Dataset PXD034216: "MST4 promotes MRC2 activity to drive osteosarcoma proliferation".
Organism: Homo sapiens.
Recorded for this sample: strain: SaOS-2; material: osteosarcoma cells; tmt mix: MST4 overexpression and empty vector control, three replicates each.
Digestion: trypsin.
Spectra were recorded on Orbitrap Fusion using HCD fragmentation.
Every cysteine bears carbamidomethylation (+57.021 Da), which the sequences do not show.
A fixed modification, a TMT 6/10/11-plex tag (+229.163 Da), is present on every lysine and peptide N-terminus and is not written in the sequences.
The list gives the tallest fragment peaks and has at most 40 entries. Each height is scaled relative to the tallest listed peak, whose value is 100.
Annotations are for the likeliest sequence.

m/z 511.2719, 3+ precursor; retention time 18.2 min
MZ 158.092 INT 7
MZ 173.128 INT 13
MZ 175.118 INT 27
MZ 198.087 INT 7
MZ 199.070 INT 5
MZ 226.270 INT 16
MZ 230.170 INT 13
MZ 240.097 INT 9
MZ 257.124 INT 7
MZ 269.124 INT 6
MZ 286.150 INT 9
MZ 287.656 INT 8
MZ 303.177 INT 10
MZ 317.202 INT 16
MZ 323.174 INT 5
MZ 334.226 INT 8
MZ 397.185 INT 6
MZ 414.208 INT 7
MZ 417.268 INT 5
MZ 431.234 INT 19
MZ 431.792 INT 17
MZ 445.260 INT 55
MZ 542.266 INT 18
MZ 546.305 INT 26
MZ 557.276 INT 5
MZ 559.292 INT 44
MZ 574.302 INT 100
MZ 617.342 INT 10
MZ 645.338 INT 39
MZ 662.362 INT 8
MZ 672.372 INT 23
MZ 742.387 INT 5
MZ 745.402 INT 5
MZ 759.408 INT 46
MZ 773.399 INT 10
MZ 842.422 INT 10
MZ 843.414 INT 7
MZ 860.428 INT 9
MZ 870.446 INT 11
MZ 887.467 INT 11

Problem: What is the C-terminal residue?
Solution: Arginine (R)

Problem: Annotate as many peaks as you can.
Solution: y1 +R = 175.118; y2 +Q = 303.177; y3 +Q = 431.234; y4 +Q = 559.292; y5 +L = 672.372; y6 +S = 759.408; y7 +Q = 887.467; b1 +S = 317.202; b2 +Q = 445.260; b3 +E = 574.302; b4 +A = 645.338; b5 +Q = 773.399; b6 +S = 860.428; y1-NH3 = 158.092; y2-NH3 = 286.150; y3-NH3 = 414.208; y4-NH3 = 542.266; y6-NH3 = 742.387; y7-NH3 = 870.446; b3-NH3 = 557.276; b6-H2O = 842.422; a2 = 417.268; a3 = 546.305; a4 = 617.342; a5 = 745.402; int(QQ) = 257.124; whole tag = 230.170

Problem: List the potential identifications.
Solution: SQEAQSLQQQR
Est. probability: 99%

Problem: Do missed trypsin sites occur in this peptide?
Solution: It has none.

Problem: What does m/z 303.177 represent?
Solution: What appears at m/z 303.177 is y2, namely the last 2 residues (QR), charge 1+.

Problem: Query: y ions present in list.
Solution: y1, y2, y3, y4, y5, y6 and y7.

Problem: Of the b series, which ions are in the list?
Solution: b1, b2, b3, b4, b5 and b6.